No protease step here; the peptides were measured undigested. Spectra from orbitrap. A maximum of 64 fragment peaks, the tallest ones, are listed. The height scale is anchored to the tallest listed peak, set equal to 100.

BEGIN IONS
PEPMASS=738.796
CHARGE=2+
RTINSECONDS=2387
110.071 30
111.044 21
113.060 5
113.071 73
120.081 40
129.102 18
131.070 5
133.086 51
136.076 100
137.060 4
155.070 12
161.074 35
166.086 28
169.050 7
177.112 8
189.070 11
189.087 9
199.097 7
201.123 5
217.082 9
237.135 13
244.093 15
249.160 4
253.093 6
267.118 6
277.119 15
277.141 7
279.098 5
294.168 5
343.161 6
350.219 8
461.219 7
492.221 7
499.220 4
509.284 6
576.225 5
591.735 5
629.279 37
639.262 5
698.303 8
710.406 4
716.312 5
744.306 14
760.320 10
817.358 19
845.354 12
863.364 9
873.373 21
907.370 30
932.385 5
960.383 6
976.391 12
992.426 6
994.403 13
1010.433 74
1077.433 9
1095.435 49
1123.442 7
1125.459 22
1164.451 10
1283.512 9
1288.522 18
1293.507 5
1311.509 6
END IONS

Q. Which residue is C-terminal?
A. Phenylalanine (F)

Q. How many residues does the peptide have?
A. 12 amino acid residues.

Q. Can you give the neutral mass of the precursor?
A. Mass (neutral) 1475.577 Da, computed as (m/z − 1.00728) × 2.

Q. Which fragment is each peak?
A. 166.086: y1; 873.373: y7; 1010.433: y8; 1125.459: y9; 1288.522: y10; 189.070: b2; 760.320: b6; 1095.435: b9; 591.735: b10^2; 1311.509: b11; 277.119: y2-H2O; 992.426: y8-H2O; 1164.451: b10-H2O; 1293.507: b11-H2O; 161.074: a2; 1283.512: a11; 189.087: int. SE-CO; 217.082: int. SE; 253.093: int. DH; 279.098: int. YD; 294.168: int. HR; 492.221: int. RYGD; 110.071: imm. H; 120.081: imm. F; 136.076: imm. Y

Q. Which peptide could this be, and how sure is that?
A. GMYDHRYGDSEF [near certain, 99%]

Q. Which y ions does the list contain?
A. y1, y7, y8, y9 and y10.

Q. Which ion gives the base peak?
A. At m/z 136.076: imm. Y, corresponding to the immonium ion of tyrosine.

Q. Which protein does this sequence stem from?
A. Heterogeneous nuclear ribonucleoprotein F (HNRNPF, P52597), residues 270 to 281.